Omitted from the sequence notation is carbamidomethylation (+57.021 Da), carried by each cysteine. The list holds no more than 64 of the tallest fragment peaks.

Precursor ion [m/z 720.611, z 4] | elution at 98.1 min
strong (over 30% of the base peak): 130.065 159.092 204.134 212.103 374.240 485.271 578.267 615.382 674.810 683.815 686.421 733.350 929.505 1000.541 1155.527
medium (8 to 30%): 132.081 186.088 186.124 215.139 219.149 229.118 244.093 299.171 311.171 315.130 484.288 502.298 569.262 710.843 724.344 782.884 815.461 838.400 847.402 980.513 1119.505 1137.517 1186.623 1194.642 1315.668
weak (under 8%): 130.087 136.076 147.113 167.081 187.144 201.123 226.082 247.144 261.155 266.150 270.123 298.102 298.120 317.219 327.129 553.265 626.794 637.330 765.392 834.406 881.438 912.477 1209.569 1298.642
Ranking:
1) ELKEHQSSTDPNVVEWANEAIQGLGK (firm)
Modified residues: none
Calculated mass: 2878.4097 Da
Bonds covered: 18 of 25
Protein: 3-hydroxyisobutyryl-CoA hydrolase (KK1_016091, A0A151T3H3)
Species: Cajanus cajan
Precursor neutral mass: 2878.415 Da
Order not shown by the fragments: E1-H5, S7-D10
Peak labels: y1-NH3 = 130.087; y1 = 147.113; imm. W = 159.092; int. AN = 186.088; y2-H2O = 186.124; int. VE-CO = 201.123; y2 = 204.134; int. PN = 212.103; a2 = 215.139; int. NE-H2O = 226.082; int. VE = 229.118; int. NE = 244.093; int. IQG = 299.171; int. PNV = 311.171; int. ANE = 315.130; y3 = 317.219; int. DPN = 327.129; y4 = 374.240; y5-NH3 = 485.271; y5 = 502.298; b10-H2O^2+ = 569.262; b10^2+ = 578.267; y6 = 615.382; b11^2+ = 626.794; b5 = 637.330; b12-H2O^2+ = 674.810; b12^2+ = 683.815; y7 = 686.421; b13-H2O^2+ = 724.344; b13^2+ = 733.350; b6 = 765.392; b14^2+ = 782.884; y8 = 815.461; b7-H2O = 834.406; b15-H2O^2+ = 838.400; b15^2+ = 847.402; y9-NH3 = 912.477; y9 = 929.505; y10 = 1000.541; b10-H2O = 1137.517; b10 = 1155.527; y11 = 1186.623; y12-NH3 = 1298.642; y12 = 1315.668

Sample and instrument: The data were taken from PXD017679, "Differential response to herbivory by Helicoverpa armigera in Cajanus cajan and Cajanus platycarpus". The sample material stems from Cajanus cajan. Leaf protein extraction, FASP digestion with trypsin, C18 stage-tip cleanup, LC-MS/MS on Q Exactive HF. Conditions of this sample: material: leaf. The proteins underwent trypsin digestion. Mass spectrometer used: Q Exactive HF.